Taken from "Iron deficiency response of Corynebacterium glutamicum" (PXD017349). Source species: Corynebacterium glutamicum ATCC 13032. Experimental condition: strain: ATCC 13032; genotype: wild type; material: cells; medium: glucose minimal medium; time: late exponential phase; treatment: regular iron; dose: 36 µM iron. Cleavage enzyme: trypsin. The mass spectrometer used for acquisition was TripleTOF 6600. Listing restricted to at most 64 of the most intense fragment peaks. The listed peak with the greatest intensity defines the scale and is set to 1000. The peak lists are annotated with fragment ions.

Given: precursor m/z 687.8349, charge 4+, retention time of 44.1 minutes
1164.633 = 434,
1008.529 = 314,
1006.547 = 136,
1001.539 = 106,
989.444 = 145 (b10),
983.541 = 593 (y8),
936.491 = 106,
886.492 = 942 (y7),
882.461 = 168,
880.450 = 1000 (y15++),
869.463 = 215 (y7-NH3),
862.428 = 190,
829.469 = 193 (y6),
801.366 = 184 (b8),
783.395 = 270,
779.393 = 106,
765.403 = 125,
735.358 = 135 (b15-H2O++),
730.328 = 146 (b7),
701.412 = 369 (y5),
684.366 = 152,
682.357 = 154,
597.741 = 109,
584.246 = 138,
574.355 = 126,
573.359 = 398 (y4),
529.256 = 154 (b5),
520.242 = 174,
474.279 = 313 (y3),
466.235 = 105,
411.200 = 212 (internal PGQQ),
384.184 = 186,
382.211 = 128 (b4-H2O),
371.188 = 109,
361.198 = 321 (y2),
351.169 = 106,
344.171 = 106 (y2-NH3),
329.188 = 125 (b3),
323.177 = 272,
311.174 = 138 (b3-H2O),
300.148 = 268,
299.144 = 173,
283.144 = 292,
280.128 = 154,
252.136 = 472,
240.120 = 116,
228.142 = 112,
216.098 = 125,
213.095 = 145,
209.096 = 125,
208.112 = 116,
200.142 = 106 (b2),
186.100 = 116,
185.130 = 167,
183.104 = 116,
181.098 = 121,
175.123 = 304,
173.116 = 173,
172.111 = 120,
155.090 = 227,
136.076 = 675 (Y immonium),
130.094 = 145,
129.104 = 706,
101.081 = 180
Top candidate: KAEAESNASTKGESPDYPGQQVIWR
Conf.: secure, 99%
Theoretical neutral mass: 2747.3151 Da; Precursor mass error: -1.7 ppm; Observed mass: 2747.310 Da; Stretches of unproven order: K1-A2, A4-E5, S6-N7, S9-T10, K11-Y17, W24-R25